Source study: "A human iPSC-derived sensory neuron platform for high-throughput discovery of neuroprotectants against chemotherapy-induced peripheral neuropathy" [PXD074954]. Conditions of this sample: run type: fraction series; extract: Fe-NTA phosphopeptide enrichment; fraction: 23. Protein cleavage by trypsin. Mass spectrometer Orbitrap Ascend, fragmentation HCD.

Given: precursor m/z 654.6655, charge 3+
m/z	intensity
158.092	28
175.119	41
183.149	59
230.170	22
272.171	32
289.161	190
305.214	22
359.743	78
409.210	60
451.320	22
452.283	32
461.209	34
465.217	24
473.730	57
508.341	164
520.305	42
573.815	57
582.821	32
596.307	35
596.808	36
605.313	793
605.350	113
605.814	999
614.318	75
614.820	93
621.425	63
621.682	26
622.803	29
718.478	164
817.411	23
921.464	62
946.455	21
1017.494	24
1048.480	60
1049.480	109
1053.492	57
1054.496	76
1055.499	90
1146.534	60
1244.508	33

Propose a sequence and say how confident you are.
(+304.21)-SQGS(+79.97)GNEAEPLGK(+304.21)
Confidence: 0.98

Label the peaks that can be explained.
451.320 = y1 | 508.341 = y2 | 621.425 = y3 | 718.478 = y4 | 359.743 = y4 2+ | 520.305 = b2 | 1244.508 = b9 | 817.411 = b6-H3PO4 | 946.455 = b7-H3PO4 | 1017.494 = b8-H3PO4 | 1146.534 = b9-H3PO4 | 305.214 = tag ion

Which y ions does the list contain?
y1, y2, y3 and y4.

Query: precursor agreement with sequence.
m/z (calc) = 654.6657; error = -0.3 ppm.

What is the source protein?
SPATS2-like protein (SPATS2L, Q9NUQ6), residues 452 to 464.

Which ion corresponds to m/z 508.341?
m/z 508.341 is labelled y2, which refers to the last 2 residues (GK), charge 1+.